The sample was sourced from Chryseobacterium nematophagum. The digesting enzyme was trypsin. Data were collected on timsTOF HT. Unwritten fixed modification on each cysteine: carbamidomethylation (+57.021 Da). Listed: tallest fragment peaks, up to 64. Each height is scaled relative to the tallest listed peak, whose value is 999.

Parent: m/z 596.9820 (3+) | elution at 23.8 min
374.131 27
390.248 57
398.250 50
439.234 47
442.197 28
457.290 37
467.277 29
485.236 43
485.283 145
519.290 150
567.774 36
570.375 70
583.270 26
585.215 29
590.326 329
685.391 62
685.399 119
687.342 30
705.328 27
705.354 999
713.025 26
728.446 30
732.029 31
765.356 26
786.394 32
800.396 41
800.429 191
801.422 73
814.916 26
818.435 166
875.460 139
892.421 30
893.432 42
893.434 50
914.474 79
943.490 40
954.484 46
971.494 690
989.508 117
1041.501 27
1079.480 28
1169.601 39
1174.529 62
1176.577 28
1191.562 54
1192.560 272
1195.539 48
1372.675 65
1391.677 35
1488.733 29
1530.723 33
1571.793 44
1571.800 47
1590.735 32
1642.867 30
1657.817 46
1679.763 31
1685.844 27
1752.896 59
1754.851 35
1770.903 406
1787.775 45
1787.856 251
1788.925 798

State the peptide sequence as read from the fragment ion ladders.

The precursor at m/z 596.9820 with charge 3+ has a neutral mass of 1787.924 Da.

y series from the C-terminal end, starting value H2O + H+ (19.018):
y? 390.248: +371.230 = a stretch that the mass alone does not identify
y? 519.290: +129.042 = E
y? 590.326: +71.036 = A
y? 705.354: +115.028 = D
y? 818.435: +113.081 = L/I
y? 875.460: +57.025 = G
y? 989.508: +114.048 = N
y? 1191.562: +202.054 = a gap that fits D + S (order open)
y? 1391.677: +200.115 = a gap that fits L/I + S, or T + V (order open)
From the last y ion to the intact peptide (MH+): 397.25 = a stretch that the mass alone does not identify

b ladder from the N-terminus, baseline proton = 1.007:
b? 398.250: +397.243 = a stretch that the mass alone does not identify
b? 485.283: +87.033 = S
b? 685.399: +200.116 = a gap that fits L/I + S, or T + V (order open)
b? 800.429: +115.030 = D
b? 914.474: +114.045 = N
b? 971.494: +57.020 = G

The complement of y 1191.562 lies 113.09 from b 485.283: L/I
The complement of y 1191.562 lies 87.02 from b 685.399: S

Together the steps give [397.243 Da]SLSDNGLDAE[371.230 Da], with each open stretch written as its mass. Leu and Ile weigh the same, so both are written L.

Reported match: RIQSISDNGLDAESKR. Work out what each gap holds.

397.243: RIQ, 397.244 by calculation
371.230: SKR, 371.228 by calculation
The peptide's calculated mass is 1787.913 Da.

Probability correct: 99%
Fragment matches:
y6 705.354
parent 1788.925
b9 971.494
y5 590.326
b7 800.429
y7 818.435
y4 519.290
b4 485.283
y8 875.460
b6 685.399
y9 989.508
b8 914.474
y7-NH3 801.422
y11-NH3 1174.529
y3 390.248
y11 1191.562
b3 398.250
a4 457.290
y13 1391.677
y6-H2O 687.342
b4-H2O 467.277
internal SDNG 374.131